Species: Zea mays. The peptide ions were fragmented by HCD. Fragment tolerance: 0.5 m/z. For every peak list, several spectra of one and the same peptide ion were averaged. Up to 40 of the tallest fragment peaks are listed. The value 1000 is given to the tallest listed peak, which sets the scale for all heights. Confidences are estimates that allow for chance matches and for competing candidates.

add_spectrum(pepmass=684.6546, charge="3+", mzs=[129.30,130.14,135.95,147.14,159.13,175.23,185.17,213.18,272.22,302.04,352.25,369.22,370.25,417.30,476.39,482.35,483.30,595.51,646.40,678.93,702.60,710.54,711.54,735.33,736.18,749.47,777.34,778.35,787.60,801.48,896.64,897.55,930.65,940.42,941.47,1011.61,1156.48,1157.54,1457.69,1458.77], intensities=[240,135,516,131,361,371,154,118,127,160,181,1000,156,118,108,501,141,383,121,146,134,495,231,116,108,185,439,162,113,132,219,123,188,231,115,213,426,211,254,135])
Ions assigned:
- y1 +R, 175.23
- y2 +P, 272.22
- y3 +P, 369.22
- y3 2+, 185.17
- y4 +L, 482.35
- y5 +I, 595.51
- y6 +D, 710.54
- y7 +W, 896.64
- y8 +D, 1011.61
- b6, 646.40
- b7 +M, 777.34
- b8 +Y, 940.42
- b10 +TD, 1156.48
- b12 +WD, 1457.69
- y3-NH3, 352.25
- b16-H2O 2+, 930.65
- a7, 749.47
- p-H2O 3+, 678.93
- imm(W), 159.13
- y3 iso1, 370.25
- y4 iso1, 483.30
- y6 iso1, 711.54
- b7 iso1, 778.35
- y7 iso1, 897.55
- b8 iso1, 941.47
- b10 iso1, 1157.54
- b12 iso1, 1458.77
Matches:
  ERESGSMYTDWDILPPR (prob. 99%)
Mods: none
Theoretical neutral mass: 2050.9418 Da
Share of listed intensity explained: 77%
Cleavages seen: 11 of 16